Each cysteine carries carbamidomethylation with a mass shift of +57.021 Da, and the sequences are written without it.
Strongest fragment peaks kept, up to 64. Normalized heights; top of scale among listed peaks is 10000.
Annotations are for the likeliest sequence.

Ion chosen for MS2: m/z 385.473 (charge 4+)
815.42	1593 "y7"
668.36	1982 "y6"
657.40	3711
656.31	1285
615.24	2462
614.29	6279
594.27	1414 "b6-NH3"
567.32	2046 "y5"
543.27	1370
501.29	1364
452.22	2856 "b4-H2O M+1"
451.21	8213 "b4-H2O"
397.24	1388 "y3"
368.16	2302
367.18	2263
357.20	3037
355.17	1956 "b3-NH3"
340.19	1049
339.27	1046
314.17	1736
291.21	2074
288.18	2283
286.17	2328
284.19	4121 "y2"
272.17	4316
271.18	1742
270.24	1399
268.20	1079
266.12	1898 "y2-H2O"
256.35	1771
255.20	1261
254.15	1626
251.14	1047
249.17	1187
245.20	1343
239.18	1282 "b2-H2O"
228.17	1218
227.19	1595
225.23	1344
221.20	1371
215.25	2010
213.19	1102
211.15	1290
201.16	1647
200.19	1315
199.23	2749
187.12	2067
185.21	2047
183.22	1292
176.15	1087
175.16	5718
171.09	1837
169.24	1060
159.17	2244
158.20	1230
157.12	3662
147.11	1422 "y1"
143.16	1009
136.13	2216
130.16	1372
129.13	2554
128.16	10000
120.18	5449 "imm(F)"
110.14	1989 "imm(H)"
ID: QKDPAAIFTGIIHK (firm)
Modified residues: none | Chemical formula: C71H115N19O19 | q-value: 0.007

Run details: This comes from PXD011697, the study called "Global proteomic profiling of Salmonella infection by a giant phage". The sample material stems from Salmonella phage SPN3US. Recorded for this sample: material: cells; medium: M9CA medium with glucose. Cleaved with trypsin. Instrument: Orbitrap Fusion Lumos. The fragment scans are low resolution (about ±0.5 m/z).